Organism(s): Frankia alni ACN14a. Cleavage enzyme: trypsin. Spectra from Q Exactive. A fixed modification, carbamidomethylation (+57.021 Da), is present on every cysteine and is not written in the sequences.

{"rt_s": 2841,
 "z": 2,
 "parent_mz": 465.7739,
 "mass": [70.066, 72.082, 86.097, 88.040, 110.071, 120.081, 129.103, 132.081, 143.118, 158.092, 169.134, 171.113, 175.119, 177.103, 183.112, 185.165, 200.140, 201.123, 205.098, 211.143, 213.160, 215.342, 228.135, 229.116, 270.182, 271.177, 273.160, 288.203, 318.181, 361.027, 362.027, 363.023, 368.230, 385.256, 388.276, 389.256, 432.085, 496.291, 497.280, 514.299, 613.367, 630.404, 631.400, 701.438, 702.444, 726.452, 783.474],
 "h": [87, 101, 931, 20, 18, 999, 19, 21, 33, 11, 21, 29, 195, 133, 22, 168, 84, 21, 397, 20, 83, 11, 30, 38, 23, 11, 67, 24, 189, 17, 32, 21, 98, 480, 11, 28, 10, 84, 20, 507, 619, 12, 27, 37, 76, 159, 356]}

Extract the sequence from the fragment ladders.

The 2+ precursor at m/z 465.7739 corresponds to a neutral mass of 929.533 Da.

The y series goes from the C-terminus, and its starting value is water plus a proton (19.018):
y1 175.119: +156.101 = R
y2 288.203: +113.084 = L/I
y3 385.256: +97.053 = P
y4 514.299: +129.043 = E
y5 613.367: +99.068 = V
y6 726.452: +113.085 = L/I
y7 783.474: +57.022 = G
Intact peptide (MH+) less the final y ion: 147.07 = F

b ions read from the N-terminal end; the starting point is a proton (1.007):
b2 205.098: +204.091 = perhaps F + G (order unknown)
b3 318.181: +113.083 = L/I

The spectrum is assigned to FGLVEPLR, calculated mass 929.533 Da. Caveat: nothing in these steps tells L from I.

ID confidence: 0.99
Matched peaks: {"P immonium": 70.066, "V immonium": 72.082, "L/I immonium": 86.097, "F immonium": 120.081, "internal-GL-CO": 143.118, "y_1-NH3": 158.092, "internal-GL": 171.113, "y_1": 175.119, "a_2": 177.103, "internal-LV-CO": 185.165, "internal-VE-CO": 201.123, "b_2": 205.098, "internal-PL": 211.143, "internal-LV": 213.160, "internal-VE": 229.116, "internal-GLV": 270.182, "y_2-NH3": 271.177, "y_2": 288.203, "b_3": 318.181, "y_3-NH3": 368.230, "y_3": 385.256, "y_4-H2O": 496.291, "y_4": 514.299, "y_5": 613.367, "y_6": 726.452, "y_7": 783.474}